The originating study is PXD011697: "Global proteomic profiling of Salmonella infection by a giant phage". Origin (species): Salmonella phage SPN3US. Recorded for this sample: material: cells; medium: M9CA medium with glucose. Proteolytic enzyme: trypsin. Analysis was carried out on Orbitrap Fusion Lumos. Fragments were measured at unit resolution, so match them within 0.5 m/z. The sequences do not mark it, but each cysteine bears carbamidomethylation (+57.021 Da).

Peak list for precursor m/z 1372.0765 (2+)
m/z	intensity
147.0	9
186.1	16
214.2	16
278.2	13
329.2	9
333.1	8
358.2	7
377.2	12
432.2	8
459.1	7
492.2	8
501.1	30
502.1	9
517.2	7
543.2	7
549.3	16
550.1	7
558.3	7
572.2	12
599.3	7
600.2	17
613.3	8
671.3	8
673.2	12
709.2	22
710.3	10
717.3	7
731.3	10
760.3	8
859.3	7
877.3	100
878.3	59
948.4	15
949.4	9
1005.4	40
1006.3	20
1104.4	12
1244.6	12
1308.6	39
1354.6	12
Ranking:
  NVGSFDNNDDNVGSGM[Oxidation]VGAPACGDVMK (very high, 99%)
Molecular formula: C109H171N33O44S3 | Precursor mass error: +2.4 ppm | Bonds covered: 13 of 26 | Observed mass: 2742.138 Da | Residues whose order the peaks leave open: N1-V2, G3-S4, F5-S14, G15-M16, P20-A21
Matched peaks: y(1) 147.0; a(2) 186.1; b(2) 214.2; y(2) 278.2; b(4) 358.2; y(3) 377.2; y(4) 492.2; y(5) 549.3; y(5)+i 550.1; y(6) 709.2; y(6)+i 710.3; b(7)-NH3 717.3; y(8)-H2O 859.3; y(8) 877.3; y(8)+i 878.3; y(9) 948.4; y(9)+i 949.4; y(10) 1005.4; y(10)+i 1006.3; y(11) 1104.4; y(13) 1308.6